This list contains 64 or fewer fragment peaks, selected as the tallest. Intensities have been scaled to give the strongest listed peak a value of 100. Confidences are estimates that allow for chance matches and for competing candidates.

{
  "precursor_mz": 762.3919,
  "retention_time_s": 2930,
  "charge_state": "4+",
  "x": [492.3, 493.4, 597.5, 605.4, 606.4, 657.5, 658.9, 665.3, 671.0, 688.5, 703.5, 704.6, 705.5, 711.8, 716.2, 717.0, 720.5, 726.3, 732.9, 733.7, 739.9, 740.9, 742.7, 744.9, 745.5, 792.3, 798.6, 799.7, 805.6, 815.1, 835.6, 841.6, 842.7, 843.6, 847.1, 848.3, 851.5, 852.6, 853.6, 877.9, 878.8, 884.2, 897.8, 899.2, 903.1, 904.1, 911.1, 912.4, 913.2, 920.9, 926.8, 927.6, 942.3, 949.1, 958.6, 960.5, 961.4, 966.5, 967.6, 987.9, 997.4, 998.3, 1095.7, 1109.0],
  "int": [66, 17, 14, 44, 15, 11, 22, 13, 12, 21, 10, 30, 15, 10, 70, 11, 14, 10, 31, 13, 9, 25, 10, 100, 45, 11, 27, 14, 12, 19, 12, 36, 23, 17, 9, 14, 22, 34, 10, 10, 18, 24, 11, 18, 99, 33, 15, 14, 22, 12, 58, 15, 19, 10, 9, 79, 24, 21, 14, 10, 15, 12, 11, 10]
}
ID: APTAGQEASQIATHFALEKEDFVLPGYR
Conf.: 99%
Chemical formula: C137H208N36O43
Monoisotopic mass: 3045.5196 Da
Intensity explained: 39%
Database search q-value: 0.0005
Protein's organism: Bacillus subtilis
Observed mass: 3045.538 Da
Termini: one end was not made by the enzyme
Peaks accounted for: 492.3 (y4); 493.4 (y4 isotope); 605.4 (y5); 606.4 (y5 isotope); 726.3 (b8); 732.9 (b21+++); 745.5 (y19+++); 851.5 (y7); 852.6 (b24+++); 903.1 (y24+++); 911.1 (y15++); 926.8 (y25+++); 960.5 (y26+++); 966.5 (y8); 967.6 (y8 isotope); 1095.7 (y9)

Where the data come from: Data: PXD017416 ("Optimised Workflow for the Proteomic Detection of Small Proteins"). Sample species: Bacillus subtilis subsp. subtilis str. 168. The proteins had been digested by trypsin. The experiment used CID for fragmentation. MS2 resolution: low (0.5 m/z tolerance).